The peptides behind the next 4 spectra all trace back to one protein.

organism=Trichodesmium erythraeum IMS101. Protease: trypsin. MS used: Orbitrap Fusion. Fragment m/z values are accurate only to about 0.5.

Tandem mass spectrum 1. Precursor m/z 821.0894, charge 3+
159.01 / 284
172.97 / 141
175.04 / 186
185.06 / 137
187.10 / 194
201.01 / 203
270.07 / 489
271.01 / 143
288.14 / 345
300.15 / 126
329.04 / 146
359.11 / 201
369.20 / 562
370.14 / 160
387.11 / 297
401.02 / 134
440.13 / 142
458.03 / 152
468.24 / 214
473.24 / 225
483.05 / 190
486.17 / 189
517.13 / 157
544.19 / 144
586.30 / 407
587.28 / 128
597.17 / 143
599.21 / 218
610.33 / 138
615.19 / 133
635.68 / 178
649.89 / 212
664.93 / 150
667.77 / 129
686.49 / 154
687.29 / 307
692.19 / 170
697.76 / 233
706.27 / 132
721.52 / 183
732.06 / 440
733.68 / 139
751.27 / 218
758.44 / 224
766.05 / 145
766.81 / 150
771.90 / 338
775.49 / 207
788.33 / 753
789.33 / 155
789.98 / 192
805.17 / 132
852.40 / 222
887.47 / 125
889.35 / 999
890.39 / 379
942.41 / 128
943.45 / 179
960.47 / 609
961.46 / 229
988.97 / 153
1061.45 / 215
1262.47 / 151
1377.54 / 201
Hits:
  SVTVVVNDGNVDSNTATTTINIAR (very high, 99%)
Interpreted peaks: a2 (159.01) | y1 (175.04) | b2 (187.10) | b3-H2O (270.07) | b3 (288.14) | y3 (359.11) | b4-H2O (369.20) | b4-H2O iso1 (370.14) | b4 (387.11) | b5-H2O (468.24) | y4 (473.24) | b5 (486.17) | y5 (586.30) | y5 iso1 (587.28) | y6 (687.29) | b15^2 (751.27) | y7 (788.33) | y7 iso1 (789.33) | y8 (889.35) | y8 iso1 (890.39) | y9-H2O (942.41) | y9-NH3 (943.45) | y9 (960.47) | y9 iso1 (961.46) | y19^2 (988.97) | y10 (1061.45) | y12 (1262.47) | y13 (1377.54)

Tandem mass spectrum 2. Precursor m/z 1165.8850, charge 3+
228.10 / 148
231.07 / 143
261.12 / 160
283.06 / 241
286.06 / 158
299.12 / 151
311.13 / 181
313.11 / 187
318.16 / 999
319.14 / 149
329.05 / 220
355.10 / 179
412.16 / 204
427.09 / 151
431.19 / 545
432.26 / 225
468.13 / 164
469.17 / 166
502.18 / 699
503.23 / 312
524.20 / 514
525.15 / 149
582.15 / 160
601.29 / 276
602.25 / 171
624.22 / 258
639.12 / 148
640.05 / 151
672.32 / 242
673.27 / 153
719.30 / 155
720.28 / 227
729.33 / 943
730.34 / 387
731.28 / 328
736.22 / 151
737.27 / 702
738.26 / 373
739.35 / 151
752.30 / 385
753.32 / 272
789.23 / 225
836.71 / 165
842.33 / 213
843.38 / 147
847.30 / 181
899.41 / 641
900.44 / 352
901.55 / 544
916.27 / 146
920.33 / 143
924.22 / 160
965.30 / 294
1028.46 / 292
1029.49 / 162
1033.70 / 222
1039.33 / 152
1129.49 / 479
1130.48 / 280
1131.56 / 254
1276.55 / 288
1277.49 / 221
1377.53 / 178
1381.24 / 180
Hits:
  VNDPPTLDLDGDNTGNDYTTTFTEGLGAVAIGNK (very high, 99%)
Interpreted peaks: y2 (261.12) | y3 (318.16) | b3 (329.05) | y4 (431.19) | y5 (502.18) | y5 iso1 (503.23) | y6 (601.29) | b6 (624.22) | y7 (672.32) | b7-H2O (719.30) | b7-NH3 (720.28) | y8 (729.33) | y8 iso1 (730.34) | b7 (737.27) | b7 iso1 (738.26) | y9 (842.33) | y9 iso1 (843.38) | y10 (899.41) | y10 iso1 (900.44) | b9 (965.30) | y11 (1028.46) | y11 iso1 (1029.49) | y12 (1129.49) | y12 iso1 (1130.48) | y13 (1276.55) | y13 iso1 (1277.49) | y14 (1377.53)

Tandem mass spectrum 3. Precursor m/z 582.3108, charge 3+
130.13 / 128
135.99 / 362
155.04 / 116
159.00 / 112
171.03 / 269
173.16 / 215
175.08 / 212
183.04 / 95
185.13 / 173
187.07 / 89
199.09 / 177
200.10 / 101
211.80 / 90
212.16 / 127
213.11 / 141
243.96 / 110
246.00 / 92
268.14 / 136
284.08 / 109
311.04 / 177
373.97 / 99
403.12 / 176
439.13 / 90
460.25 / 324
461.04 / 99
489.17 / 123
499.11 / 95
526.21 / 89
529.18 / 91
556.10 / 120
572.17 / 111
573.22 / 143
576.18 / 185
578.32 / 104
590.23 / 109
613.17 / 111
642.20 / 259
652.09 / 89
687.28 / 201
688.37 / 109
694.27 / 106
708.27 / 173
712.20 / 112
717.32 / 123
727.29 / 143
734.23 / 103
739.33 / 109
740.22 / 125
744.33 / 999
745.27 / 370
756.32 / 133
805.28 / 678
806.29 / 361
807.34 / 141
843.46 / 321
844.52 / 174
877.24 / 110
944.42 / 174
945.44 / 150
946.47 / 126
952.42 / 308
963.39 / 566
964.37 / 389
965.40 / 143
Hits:
  GATVADGASATVGNITIAR (very high, 99%)
Interpreted peaks: y1 (175.08) | y2 (246.00) | y4 (460.25) | b7 (572.17) | y5 (573.22) | y6 (687.28) | y6 iso1 (688.37) | b16^2 (694.27) | y7 (744.33) | y7 iso1 (745.27) | y8 (843.46) | y9 (944.42)

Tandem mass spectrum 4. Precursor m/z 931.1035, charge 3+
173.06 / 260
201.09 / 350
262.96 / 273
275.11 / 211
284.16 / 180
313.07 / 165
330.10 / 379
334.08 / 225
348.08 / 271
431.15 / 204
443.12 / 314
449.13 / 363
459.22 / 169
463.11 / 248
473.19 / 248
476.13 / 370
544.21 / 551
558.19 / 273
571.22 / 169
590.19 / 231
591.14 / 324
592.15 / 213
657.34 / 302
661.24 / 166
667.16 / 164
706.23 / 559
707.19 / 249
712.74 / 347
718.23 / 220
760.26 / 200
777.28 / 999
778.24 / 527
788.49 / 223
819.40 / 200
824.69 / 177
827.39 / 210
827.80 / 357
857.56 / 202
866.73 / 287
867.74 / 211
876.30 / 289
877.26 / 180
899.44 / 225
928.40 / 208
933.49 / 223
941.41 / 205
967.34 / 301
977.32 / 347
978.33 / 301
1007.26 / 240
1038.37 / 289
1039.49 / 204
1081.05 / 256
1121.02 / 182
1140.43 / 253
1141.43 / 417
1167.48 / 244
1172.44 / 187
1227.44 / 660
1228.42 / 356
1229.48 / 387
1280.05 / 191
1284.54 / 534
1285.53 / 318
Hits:
  VTFTPETDFAGPSTISYTVADDSNQK (very high, 99%)
Interpreted peaks: a2 (173.06) | b2 (201.09) | y2 (275.11) | b3-H2O (330.10) | b3 (348.08) | b4-H2O (431.15) | b4 (449.13) | y4-NH3 (459.22) | y4 (476.13) | y5 (591.14) | y6 (706.23) | y6 iso1 (707.19) | y7-NH3 (760.26) | y7 (777.28) | y7 iso1 (778.24) | y8 (876.30) | y9 (977.32) | b9 (1038.37) | b9 iso1 (1039.49) | y10 (1140.43) | y22^2 (1172.44) | y11 (1227.44) | y11 iso1 (1228.42)

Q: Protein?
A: Hemolysin-type calcium-binding region (Tery_3470, Q10YW4).